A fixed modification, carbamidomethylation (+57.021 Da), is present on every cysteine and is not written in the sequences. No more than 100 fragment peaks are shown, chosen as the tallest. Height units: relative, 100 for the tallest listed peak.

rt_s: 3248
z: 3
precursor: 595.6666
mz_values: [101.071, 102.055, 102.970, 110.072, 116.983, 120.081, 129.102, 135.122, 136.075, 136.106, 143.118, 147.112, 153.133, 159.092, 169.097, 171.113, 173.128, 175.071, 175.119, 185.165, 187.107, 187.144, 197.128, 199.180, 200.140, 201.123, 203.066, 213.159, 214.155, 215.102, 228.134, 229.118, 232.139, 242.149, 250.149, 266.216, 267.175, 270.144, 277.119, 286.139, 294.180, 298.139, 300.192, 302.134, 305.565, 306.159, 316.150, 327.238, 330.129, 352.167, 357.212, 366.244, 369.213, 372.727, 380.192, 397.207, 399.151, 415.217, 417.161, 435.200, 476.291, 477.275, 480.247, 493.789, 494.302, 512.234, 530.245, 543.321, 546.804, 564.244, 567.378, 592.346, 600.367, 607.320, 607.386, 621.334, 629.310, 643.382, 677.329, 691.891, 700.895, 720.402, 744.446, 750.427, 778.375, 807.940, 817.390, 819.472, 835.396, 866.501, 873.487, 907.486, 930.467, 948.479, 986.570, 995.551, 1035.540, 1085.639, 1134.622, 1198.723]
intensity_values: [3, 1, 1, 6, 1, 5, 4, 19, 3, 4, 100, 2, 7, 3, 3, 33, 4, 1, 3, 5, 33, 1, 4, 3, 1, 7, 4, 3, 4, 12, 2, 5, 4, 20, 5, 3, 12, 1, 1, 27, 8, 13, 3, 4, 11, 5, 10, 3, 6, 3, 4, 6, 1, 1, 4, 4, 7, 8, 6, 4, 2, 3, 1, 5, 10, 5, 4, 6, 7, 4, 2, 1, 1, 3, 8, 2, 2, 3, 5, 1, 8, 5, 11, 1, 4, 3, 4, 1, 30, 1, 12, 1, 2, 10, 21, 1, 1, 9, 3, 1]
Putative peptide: GLDVDSLVIEHIQVNK(+6.02)
Confidence: 0.99
Theoretical neutral mass: 1783.9775 Da
Error: +0.2 ppm
Protein's organism: Mus musculus
Interpreted peaks: 153.133 [y1]; 267.175 [y2]; 366.244 [y3]; 494.302 [y4]; 607.386 [y5]; 744.446 [y6]; 372.727 [y6++]; 873.487 [y7]; 986.570 [y8]; 493.789 [y8++]; 1085.639 [y9]; 543.321 [y9++]; 1198.723 [y10]; 643.382 [y11++]; 700.895 [y12++]; 750.427 [y13++]; 807.940 [y14++]; 171.113 [b2]; 286.139 [b3]; 135.122 [y1-H2O]; 136.106 [y1-NH3]; 250.149 [y2-NH3]; 476.291 [y4-H2O]; 477.275 [y4-NH3]; 691.891 [y12-H2O++]; 143.118 [a2]; 173.128 [SL-CO internal]; 175.071 [DS-CO internal]; 185.165 [LV-CO internal]; 187.107 [DV-CO internal]; 200.140 [QV-CO internal]; 201.123 [SL internal]; 203.066 [DS internal]; 213.159 [LV internal]; 214.155 [IQ-CO internal]; 215.102 [DV internal]; 228.134 [QV internal]; 229.118 [LD internal]; 242.149 [IQ internal]; 298.139 [DSL-H2O internal]; 300.192 [SLV internal]; 302.134 [VDS internal]; 316.150 [DSL internal]; 330.129 [DVD internal]; 380.192 [IEH internal]; 415.217 [VDSL internal]; 417.161 [DVDS internal]; 101.071 [imm. Q]; 102.055 [imm. E]; 110.072 [imm. H]

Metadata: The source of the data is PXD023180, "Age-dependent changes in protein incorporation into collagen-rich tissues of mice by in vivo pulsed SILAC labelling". Taxonomy: Mus musculus. The sample was digested using trypsin. Fragmentation technique: HCD.